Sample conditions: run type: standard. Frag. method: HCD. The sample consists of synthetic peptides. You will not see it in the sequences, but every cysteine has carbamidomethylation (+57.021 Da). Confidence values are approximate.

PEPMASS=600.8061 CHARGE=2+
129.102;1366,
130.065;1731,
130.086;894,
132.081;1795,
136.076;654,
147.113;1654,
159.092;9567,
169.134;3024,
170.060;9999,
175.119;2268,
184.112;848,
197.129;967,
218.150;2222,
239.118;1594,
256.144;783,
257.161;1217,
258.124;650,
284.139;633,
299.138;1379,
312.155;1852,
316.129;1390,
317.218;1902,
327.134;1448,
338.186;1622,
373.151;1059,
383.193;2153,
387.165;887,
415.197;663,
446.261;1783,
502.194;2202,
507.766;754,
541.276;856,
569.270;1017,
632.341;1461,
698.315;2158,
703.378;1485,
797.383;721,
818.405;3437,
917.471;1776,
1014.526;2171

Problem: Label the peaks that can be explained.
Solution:
y1-H2O 129.10
y1-NH3 130.09
y1 147.11
immonium W 159.09
internal PV-CO 169.13
internal PV 197.13
y2 218.15
a2 256.14
internal AW 258.12
b2 284.14
internal PVD 312.16
internal WE 316.13
y3 317.22
internal DAW 373.15
internal PVDA 383.19
internal AWE 387.17
internal WEV 415.20
y4 446.26
internal DAWE 502.19
y9²⁺ 507.77
a5 541.28
b5 569.27
y5 632.34
internal PVDAWE 698.32
y6 703.38
y7 818.41
y8 917.47
y9 1014.53

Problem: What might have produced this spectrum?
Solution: WPVDAWEVAK
Probability: 99%
Alternative assignments: none

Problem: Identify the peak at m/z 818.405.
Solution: m/z 818.405 is assigned as y7, that is, the last 7 residues (DAWEVAK), charge 1+.